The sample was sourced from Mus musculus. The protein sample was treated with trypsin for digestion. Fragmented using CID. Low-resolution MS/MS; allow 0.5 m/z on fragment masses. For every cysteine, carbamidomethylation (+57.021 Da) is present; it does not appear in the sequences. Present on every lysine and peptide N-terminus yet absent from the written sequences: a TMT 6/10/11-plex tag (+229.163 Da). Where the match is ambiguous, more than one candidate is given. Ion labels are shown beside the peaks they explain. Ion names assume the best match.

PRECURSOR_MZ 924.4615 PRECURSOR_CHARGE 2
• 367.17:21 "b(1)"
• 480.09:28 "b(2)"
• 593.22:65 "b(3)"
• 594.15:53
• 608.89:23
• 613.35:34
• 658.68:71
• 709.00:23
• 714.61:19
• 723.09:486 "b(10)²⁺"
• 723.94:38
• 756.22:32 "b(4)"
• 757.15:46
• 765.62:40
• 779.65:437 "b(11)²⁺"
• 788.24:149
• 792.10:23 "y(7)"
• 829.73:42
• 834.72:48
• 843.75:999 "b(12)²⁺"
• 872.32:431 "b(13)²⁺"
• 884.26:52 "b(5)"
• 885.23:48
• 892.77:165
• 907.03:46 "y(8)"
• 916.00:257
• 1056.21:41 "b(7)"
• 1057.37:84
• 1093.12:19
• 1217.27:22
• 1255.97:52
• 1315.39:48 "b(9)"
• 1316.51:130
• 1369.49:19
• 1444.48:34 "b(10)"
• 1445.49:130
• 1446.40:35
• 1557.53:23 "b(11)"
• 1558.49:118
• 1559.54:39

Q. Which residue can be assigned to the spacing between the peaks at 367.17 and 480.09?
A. Taking the difference yields 112.92, in agreement with leucine or isoleucine (L/I), residue mass 113.08.

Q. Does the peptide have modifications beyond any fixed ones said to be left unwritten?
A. No.

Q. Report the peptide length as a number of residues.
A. 14 amino acid residues.

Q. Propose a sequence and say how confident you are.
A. HILYQGDCVELQGS
Confidence in the match: 99%
Runners-up: none in contention

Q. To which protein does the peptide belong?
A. 7-methylguanosine phosphate-specific 5'-nucleotidase (Nt5c3b, Q3UFY7), residues 287 to 300.

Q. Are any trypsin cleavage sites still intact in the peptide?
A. None.

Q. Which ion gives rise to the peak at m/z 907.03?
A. Peak at m/z 907.03, assigned y(8): the last 8 residues (DCVELQGS), charge 1+.

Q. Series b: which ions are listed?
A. b1, b2, b3, b4, b5, b7, b9, b10, b11, b12 and b13.